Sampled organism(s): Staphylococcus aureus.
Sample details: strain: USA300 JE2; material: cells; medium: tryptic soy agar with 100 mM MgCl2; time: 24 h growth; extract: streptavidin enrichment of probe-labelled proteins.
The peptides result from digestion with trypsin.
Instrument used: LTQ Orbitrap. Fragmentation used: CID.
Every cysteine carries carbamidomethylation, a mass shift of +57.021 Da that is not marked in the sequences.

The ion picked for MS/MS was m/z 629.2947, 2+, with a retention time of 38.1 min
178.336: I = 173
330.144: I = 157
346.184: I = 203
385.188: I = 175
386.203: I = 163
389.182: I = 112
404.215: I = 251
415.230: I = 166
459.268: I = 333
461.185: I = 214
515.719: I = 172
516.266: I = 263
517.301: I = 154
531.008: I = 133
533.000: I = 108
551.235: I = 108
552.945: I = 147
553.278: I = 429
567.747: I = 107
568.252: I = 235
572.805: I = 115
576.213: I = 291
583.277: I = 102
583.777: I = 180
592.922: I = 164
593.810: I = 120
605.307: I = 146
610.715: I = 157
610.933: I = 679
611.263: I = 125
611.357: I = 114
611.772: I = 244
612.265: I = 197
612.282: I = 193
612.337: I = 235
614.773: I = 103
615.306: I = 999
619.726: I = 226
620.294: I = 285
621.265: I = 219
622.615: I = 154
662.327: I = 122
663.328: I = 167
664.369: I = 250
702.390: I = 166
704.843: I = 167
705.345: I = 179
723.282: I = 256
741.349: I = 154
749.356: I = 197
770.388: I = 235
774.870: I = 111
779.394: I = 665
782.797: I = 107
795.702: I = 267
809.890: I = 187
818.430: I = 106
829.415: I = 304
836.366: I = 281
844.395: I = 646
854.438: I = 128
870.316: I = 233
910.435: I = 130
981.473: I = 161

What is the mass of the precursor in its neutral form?
Taking the proton mass 1.00728 off the m/z and then multiplying by 2 gives 1256.575 Da.

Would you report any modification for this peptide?
No.

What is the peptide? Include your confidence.
EFAMDFIEQK
Confidence: secure

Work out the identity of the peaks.
b3-H2O 330.144, y3-H2O 386.203, y3 404.215, b4-H2O 461.185, y4 517.301, b5-H2O 576.213, precursor-H2O²⁺ 620.294, y5 664.369, b6-H2O 723.282, y6 779.394, b7-H2O 836.366, y7 910.435, y8 981.473